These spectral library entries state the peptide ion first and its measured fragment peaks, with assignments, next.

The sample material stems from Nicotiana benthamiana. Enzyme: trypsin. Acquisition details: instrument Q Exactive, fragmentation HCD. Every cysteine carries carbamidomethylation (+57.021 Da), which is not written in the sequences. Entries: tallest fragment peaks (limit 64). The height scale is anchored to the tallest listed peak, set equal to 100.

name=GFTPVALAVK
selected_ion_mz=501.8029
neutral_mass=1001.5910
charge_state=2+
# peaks
[155.081, 14],[156.077, 22],[158.092, 15],[159.091, 16],[169.133, 19]
[171.112, 12],[173.128, 72],[175.119, 69],[176.107, 17],[177.102, 74] [a2]
[181.096, 12],[185.164, 13],[187.143, 13],[197.128, 20],[201.123, 28]
[205.097, 50] [b2],[207.112, 15],[215.139, 17],[221.128, 13],[231.112, 15]
[240.133, 11],[244.165, 25],[249.122, 14],[268.165, 15] [internal PVA],[280.170, 12]
[283.175, 13],[288.202, 11],[293.668, 21],[306.145, 16] [b3],[311.171, 23]
[315.175, 13],[317.219, 12] [y3],[339.166, 12],[349.233, 64] [y7(2+)],[375.235, 12]
[385.717, 18],[390.750, 26] [y8-H2O(2+)],[399.759, 12] [y8(2+)],[414.244, 23],[430.304, 12] [y4]
[432.253, 18],[439.228, 40],[452.288, 24] [internal PVALA],[489.278, 46],[512.301, 17]
[522.305, 13],[525.277, 11],[545.318, 14],[552.311, 18],[570.303, 12]
[586.327, 100],[600.407, 26] [y6],[643.284, 36],[673.373, 12],[697.358, 16]
[697.462, 98] [y7],[716.318, 11],[756.370, 42],[770.428, 29],[798.502, 17] [y8]
[803.403, 16],[845.369, 12],[846.370, 22],[857.419, 18]
END
Probability correct: 0.98

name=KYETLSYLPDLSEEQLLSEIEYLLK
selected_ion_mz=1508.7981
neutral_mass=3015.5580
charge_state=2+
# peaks
[179.859, 3],[260.196, 5] [y2],[294.993, 3],[342.263, 12],[403.193, 3] [b3-H2O]
[536.345, 9] [y4],[571.648, 4],[576.263, 4],[617.328, 5] [b5-H2O],[635.341, 13] [b5]
[665.388, 8] [y5],[722.370, 8] [b6],[778.469, 4] [y6],[867.427, 8] [b7-H2O],[885.434, 20] [b7]
[886.450, 7],[970.519, 11] [a8],[980.510, 10] [b8-H2O],[994.545, 11] [y8],[998.517, 81] [b8]
[1024.546, 5],[1107.620, 6] [y9],[1210.591, 8] [b10],[1220.721, 6] [y10],[1293.372, 4]
[1323.670, 7] [b11],[1444.735, 5] [y24(2+)],[1477.806, 7] [y12],[1482.725, 7],[1499.776, 6] [precursor-H2O(2+)]
[1692.907, 10],[1693.890, 9] [y14],[1805.999, 12],[1871.978, 7],[1920.991, 8]
[2018.078, 100],[2020.007, 22],[2022.046, 7],[2131.152, 21],[2294.196, 9]
[2352.195, 5] [b20],[2381.249, 11]
END
Probability correct: 0.90